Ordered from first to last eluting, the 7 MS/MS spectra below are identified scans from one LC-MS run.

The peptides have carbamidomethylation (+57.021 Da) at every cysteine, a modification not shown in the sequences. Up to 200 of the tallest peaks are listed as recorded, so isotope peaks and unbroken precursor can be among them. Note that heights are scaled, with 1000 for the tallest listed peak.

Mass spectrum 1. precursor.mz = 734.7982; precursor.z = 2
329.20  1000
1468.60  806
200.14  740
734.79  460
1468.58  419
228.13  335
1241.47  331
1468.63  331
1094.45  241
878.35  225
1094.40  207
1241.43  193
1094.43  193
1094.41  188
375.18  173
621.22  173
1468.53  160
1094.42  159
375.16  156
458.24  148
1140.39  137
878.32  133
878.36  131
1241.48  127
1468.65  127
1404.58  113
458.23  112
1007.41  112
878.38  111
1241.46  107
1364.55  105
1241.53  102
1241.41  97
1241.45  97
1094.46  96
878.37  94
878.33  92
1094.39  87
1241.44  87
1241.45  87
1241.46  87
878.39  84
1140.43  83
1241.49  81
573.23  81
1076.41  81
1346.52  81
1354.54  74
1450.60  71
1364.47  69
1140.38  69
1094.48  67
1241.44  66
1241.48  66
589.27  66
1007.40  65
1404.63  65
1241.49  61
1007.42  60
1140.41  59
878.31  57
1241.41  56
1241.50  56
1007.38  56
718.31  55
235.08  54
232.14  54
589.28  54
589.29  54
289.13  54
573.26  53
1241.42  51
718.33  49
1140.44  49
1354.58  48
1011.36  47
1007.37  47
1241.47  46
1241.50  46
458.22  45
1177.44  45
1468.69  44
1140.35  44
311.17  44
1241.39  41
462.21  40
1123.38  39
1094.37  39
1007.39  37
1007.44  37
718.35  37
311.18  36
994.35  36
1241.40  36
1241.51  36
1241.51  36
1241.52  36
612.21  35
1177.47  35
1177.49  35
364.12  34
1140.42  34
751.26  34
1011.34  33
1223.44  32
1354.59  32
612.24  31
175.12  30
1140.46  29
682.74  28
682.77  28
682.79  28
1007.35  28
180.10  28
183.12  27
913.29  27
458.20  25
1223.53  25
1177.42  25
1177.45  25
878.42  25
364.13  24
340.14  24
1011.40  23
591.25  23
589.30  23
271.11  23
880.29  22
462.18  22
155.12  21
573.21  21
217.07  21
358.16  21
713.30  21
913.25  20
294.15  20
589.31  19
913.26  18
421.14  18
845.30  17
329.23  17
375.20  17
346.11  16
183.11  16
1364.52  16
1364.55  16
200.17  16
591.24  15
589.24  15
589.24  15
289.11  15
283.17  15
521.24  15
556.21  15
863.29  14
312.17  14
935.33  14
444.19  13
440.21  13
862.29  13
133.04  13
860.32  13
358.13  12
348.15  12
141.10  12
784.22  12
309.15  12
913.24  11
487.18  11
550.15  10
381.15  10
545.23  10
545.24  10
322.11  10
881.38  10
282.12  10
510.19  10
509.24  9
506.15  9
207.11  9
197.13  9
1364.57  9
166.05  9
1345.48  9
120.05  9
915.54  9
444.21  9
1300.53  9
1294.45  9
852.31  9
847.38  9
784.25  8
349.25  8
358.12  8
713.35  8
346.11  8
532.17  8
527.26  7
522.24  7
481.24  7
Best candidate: NIM(ox)SECEMEPGR
Estimated confidence: firm
Explained intensity: 32%; Bonds covered: 11 of 11; Protein match: 2S albumin storage protein (Mat5-D, Q39787); Residues whose order the peaks leave open: none
Assigned peaks: y1 (175.12); y2 (232.14); y3 (329.20); y4 (458.23); y5 (589.28); y6 (718.31); y7 (878.35); y8 (1007.39); y9 (1094.42); y10 (1241.46); y10++ (621.22); y11 (1354.54); b2 (228.13); b3 (375.16); b4 (462.21); b5 (591.24); b6 (751.26); b8 (1011.36); b9 (1140.41); b11 (1294.45); y3-H2O (311.18); y7-H2O (860.32); y9-H2O (1076.41); y10-H2O (1223.44); y10-CH4SO++ (589.24); y10-H2O++ (612.24); b3-CH4SO (311.17); b4-H2O (444.19); b5-H2O (573.23); b7-H2O (862.29); b7-NH3 (863.29); b8-NH3 (994.35); b9-NH3 (1123.38); a2 (200.14); p (1468.58); imm(C(cam)) (133.04); b3-CH4SO isotope (312.17)

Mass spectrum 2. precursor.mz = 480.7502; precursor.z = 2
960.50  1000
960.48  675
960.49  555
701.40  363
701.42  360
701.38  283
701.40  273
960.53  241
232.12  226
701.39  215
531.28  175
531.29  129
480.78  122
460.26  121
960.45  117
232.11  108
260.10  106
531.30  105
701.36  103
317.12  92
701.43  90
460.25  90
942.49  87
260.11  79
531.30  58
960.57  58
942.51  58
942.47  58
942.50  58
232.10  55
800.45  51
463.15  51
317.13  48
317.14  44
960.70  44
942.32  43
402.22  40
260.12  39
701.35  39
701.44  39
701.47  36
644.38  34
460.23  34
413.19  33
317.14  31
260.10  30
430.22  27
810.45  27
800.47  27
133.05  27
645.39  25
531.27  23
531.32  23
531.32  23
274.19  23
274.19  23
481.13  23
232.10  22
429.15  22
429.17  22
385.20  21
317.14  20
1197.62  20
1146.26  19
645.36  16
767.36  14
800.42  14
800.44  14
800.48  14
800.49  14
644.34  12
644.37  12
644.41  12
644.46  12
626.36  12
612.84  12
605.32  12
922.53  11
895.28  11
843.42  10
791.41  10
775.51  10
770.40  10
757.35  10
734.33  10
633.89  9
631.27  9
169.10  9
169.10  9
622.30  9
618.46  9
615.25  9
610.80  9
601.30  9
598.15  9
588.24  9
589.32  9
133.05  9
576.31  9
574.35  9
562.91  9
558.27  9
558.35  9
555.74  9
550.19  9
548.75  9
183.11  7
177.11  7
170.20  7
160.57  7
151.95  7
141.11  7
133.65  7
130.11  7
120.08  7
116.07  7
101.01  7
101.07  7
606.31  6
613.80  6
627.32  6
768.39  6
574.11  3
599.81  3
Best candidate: CVGLAGEVR
Estimated confidence: good
Explained intensity: 20%; Bonds covered: 7 of 8; Protein match: Vicilin Pis v 3.0101 (LOC107930549, A0A1U8LWA0); Residues whose order the peaks leave open: V8-R9
Assigned peaks: y2 (274.19); y4 (460.25); y5 (531.29); y6 (644.37); y7 (701.40); y8 (800.47); b2 (260.10); b3 (317.13); b4 (430.22); b6 (558.27); y6-H2O (626.36); a2 (232.12); p (960.49)

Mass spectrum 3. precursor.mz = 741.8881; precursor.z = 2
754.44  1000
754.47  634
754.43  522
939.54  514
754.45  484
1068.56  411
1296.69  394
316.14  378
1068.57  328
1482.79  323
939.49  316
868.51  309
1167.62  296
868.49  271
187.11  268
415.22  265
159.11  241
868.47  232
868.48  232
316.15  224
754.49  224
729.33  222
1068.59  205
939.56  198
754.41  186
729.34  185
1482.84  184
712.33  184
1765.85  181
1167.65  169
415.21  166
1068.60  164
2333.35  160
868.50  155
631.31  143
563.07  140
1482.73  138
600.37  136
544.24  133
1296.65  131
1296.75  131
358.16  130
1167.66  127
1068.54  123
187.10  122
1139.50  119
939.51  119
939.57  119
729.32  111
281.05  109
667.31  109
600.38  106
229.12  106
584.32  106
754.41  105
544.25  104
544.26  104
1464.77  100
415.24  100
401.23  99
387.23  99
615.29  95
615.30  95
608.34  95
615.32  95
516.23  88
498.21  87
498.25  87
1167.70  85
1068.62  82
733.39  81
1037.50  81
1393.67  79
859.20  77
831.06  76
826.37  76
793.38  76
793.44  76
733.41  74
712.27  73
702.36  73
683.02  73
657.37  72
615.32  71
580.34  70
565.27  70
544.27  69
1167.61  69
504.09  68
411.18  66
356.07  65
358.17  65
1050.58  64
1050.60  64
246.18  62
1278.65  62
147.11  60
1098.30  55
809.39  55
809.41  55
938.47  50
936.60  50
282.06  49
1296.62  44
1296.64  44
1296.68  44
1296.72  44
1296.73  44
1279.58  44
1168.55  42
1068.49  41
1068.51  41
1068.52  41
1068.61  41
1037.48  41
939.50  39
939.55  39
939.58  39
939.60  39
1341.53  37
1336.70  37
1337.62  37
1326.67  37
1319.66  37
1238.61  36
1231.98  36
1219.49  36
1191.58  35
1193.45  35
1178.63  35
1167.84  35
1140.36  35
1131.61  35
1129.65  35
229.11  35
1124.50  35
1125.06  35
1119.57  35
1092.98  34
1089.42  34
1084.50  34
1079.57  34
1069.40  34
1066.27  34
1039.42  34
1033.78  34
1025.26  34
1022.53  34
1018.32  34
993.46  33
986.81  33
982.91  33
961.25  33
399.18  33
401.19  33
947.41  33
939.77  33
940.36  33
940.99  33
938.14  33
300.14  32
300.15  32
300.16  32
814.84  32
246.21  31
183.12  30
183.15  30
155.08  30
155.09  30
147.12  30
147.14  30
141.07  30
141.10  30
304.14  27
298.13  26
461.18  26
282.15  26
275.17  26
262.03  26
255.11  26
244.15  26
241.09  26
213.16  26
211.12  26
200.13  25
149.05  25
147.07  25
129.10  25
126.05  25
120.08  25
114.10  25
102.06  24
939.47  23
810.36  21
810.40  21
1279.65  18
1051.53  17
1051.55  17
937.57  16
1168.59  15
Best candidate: SVEVEANPGPGSIVK
Estimated confidence: good
Explained intensity: 25%; Bonds covered: 10 of 14; Protein match: PR protein class 10 (LOC107915337, Q9FE19); Residues whose order the peaks leave open: S1-V2, P8-G9, P10-G11, S12-I13
Assigned peaks: y1 (147.11); y2 (246.18); y6 (600.37); y8 (754.45); y9 (868.49); y10 (939.54); y11 (1068.57); y12 (1167.62); y12++ (584.32); y13 (1296.69); b2 (187.11); b3 (316.15); b4 (415.22); b5 (544.26); b6 (615.30); b7 (729.34); b11 (1037.50); b14 (1336.70); y1-H2O (129.10); y11-H2O (1050.58); y11-NH3 (1051.55); y13-H2O (1278.65); b7-NH3 (712.33); b8-NH3 (809.39); b14-NH3 (1319.66); p-NH3++ (733.39); p (1482.79); imm(E) (102.06); y13-H2O isotope (1279.65)

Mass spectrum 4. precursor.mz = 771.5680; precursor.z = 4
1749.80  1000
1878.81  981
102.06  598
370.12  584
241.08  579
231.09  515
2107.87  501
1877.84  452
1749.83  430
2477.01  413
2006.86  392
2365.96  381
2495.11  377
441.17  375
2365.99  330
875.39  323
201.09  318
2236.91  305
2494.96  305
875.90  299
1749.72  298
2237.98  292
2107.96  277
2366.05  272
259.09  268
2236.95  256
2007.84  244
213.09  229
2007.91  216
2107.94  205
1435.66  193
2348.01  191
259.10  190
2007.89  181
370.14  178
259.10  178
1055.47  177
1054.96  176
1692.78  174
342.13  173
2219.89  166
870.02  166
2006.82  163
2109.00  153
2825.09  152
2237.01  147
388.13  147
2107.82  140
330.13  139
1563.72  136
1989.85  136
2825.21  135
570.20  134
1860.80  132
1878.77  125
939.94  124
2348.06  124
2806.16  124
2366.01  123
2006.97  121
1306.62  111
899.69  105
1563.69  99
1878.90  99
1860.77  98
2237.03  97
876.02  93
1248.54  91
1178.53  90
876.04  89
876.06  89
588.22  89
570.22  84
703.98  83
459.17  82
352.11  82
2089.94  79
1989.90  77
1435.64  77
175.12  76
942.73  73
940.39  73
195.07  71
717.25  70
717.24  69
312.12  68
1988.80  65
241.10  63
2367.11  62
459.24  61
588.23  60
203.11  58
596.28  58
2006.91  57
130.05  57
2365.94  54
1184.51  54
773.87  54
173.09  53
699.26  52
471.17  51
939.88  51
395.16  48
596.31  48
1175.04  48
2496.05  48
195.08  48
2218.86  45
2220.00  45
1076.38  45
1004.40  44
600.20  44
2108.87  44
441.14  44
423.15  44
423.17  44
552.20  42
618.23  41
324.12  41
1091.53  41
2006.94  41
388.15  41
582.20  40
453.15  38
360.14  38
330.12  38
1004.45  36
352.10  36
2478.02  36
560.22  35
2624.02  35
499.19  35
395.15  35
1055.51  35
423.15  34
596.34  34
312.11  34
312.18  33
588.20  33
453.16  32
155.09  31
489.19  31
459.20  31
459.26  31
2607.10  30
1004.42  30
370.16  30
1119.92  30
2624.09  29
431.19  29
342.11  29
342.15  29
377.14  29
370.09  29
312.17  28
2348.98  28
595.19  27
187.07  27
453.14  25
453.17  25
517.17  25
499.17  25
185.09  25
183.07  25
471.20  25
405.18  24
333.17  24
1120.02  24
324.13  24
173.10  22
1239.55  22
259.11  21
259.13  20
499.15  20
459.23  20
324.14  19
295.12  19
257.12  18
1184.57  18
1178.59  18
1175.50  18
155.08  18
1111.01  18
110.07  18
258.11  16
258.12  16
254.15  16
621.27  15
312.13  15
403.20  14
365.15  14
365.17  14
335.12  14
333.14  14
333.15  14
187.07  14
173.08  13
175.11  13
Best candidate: EEEAEEEETEEGEQEQSHNPFHFHR
Estimated confidence: firm
Explained intensity: 36%; Bonds covered: 19 of 24; Residues whose order the peaks leave open: Q16-S17, H18-F21
Assigned peaks: y1 (175.12); y2 (312.17); y3 (459.24); y4 (596.31); y8 (1091.53); y10 (1306.62); y11 (1435.66); y12 (1563.72); y13 (1692.78); y14 (1749.80); y14++ (875.39); y15 (1878.81); y16 (2007.84); y16++ (1004.45); y17++ (1054.96); y18 (2237.98); y20 (2496.05); y20++ (1248.54); y23 (2825.21); b2 (259.10); b3 (388.13); b4 (459.17); b5 (588.22); b6 (717.25); b9 (1076.38); y15-H2O (1860.80); y16-H2O (1989.85); y19-H2O (2348.98); y19-NH3++ (1175.50); y21-H2O (2607.10); b2-H2O (241.08); b3-H2O (370.12); b4-H2O (441.17); b5-H2O (570.20); a1 (102.06); a2 (231.09); a3 (360.14); a5 (560.22); imm(H) (110.07)

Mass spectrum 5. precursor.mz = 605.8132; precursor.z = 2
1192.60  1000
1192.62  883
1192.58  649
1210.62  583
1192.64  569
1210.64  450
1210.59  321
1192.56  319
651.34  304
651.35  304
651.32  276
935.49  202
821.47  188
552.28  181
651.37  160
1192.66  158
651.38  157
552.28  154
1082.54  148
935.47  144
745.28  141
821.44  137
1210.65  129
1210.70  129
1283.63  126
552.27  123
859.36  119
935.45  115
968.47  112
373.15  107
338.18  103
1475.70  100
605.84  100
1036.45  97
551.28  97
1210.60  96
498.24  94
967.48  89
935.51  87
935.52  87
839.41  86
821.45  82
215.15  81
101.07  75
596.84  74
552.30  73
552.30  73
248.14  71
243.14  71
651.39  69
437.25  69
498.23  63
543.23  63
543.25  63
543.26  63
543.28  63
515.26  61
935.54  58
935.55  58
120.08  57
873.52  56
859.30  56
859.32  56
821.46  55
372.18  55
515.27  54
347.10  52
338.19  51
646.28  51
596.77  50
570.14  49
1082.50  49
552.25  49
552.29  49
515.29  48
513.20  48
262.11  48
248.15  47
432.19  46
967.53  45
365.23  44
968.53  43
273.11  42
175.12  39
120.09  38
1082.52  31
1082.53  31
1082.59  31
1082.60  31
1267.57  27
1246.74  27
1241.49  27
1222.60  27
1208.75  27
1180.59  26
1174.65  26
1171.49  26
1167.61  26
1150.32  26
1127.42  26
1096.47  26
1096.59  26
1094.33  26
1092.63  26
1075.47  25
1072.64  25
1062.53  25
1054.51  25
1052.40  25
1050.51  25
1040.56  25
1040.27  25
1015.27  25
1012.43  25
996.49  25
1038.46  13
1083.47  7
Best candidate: QFNGLVDVYR
Estimated confidence: good
Explained intensity: 16%; Bonds covered: 8 of 9; Residues whose order the peaks leave open: G4-L5
Assigned peaks: y1 (175.12); y2 (338.18); y3 (437.25); y4 (552.28); y5 (651.34); y7 (821.45); y8 (935.49); y9 (1082.54); b3-NH3 (373.15); b5-NH3 (543.25); a2 (248.14); p (1210.62); imm(F) (120.08)

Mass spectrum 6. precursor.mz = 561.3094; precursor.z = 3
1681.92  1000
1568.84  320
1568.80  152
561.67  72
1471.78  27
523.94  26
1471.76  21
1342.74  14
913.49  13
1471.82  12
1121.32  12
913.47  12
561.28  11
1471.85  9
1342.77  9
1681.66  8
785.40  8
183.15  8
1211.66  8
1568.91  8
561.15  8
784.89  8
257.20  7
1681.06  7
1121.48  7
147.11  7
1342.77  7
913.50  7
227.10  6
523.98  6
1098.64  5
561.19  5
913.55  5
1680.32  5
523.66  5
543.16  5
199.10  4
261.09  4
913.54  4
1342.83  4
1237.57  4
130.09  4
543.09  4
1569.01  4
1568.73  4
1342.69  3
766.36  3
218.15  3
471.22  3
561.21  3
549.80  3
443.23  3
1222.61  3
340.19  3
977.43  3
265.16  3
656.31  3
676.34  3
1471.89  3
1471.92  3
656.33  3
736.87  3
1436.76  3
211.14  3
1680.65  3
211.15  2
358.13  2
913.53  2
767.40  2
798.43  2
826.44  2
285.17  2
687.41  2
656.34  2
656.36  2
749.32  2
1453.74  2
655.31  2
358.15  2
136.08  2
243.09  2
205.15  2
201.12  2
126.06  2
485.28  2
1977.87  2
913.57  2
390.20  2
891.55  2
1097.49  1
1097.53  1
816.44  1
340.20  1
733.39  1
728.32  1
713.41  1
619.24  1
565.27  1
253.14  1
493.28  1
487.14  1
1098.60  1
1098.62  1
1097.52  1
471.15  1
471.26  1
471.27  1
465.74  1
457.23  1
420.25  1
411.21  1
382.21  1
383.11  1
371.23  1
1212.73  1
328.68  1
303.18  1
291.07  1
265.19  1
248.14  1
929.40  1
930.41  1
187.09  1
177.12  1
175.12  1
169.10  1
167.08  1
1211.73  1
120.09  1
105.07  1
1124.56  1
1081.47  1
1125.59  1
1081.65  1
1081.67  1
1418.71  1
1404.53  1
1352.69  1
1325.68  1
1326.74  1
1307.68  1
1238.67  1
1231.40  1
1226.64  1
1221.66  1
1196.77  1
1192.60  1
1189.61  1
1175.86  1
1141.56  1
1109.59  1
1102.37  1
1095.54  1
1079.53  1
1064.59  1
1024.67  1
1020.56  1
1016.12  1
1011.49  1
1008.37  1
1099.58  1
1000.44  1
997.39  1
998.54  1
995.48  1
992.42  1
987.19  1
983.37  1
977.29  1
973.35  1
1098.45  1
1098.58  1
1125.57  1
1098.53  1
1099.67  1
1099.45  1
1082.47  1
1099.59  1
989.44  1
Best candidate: IPEMIGKPELENLAK
Estimated confidence: good
Explained intensity: 68%; Bonds covered: 11 of 14; Protein match: Oil body-associated protein 2A (LOC107938538, A0A1U8MNN0); Residues whose order the peaks leave open: G6-K7, L10-N12
Assigned peaks: y1 (147.11); y2 (218.15); y6 (687.41); y7 (816.44); y8 (913.49); y10 (1098.62); y12 (1342.74); y13 (1471.78); y14 (1568.84); b2 (211.15); b3 (340.19); b4 (471.22); b12++ (676.34); y7-H2O (798.43); a2 (183.15); a4 (443.23); p (1681.92); internal-PEM (358.15); internal-PEMIGK (656.34)

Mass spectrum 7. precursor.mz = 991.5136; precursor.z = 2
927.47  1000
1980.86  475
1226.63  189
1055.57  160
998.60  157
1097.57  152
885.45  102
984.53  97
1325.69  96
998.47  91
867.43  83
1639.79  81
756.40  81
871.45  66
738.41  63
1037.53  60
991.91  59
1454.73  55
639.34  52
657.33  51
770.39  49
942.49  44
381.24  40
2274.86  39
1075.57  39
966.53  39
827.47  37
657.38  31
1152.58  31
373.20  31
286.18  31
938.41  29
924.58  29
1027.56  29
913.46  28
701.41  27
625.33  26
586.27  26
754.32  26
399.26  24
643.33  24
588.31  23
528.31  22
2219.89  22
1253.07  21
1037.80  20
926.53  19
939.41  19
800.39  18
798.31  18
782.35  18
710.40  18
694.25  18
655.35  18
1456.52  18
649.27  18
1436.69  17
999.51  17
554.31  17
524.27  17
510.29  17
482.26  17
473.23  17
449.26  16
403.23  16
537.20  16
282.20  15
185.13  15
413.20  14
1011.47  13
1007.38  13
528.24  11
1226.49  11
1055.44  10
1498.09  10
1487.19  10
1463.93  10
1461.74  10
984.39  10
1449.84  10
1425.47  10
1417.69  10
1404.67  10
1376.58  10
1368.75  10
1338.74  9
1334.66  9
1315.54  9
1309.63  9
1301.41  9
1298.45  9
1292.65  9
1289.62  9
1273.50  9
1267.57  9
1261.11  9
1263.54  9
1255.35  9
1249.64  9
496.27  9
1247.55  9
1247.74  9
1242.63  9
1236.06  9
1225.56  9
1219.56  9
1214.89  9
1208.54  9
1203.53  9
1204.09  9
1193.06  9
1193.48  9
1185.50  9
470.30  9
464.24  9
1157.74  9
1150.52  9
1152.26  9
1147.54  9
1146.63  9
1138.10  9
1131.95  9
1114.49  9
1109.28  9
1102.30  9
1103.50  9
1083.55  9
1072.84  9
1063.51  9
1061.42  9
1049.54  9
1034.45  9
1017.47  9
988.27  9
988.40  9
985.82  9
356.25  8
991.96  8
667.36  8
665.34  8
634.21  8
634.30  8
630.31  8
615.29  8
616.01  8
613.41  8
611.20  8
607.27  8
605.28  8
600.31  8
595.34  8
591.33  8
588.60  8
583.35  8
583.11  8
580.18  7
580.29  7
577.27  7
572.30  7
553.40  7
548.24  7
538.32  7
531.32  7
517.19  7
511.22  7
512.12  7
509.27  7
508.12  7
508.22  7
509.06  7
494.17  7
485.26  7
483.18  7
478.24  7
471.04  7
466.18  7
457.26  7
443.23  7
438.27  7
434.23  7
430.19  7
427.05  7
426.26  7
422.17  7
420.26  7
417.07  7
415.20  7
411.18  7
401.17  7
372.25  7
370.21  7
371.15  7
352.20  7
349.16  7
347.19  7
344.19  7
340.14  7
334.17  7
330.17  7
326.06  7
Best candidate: ALTIEEVEVAPPQAMEVR
Estimated confidence: firm
Explained intensity: 42%; Bonds covered: 10 of 17; Protein match: alcohol dehydrogenase (LOC107911678, A0A1U8JXP4); Residues whose order the peaks leave open: A1-L2, P11-M15, E16-R18
Assigned peaks: y3 (403.23); y8 (927.47); y10 (1097.57); y11 (1226.63); y12 (1325.69); y13 (1454.73); b2 (185.13); b3 (286.18); b4 (399.26); b5 (528.31); b7 (756.40); b8 (885.45); b9 (984.53); b10 (1055.57); y13-H2O (1436.69); b5-H2O (510.29); b6-H2O (639.34); b7-H2O (738.41); b8-H2O (867.43); a10 (1027.56)

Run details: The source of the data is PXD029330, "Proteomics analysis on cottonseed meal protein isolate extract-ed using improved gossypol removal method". Organism: Gossypium hirsutum. Conditions of this sample: material: cottonseed meal protein isolate; treatment: gossypol removal (phosphoric acid in ethanol). Proteins were subjected to digestion with trypsin. Instrument = TripleTOF 6600.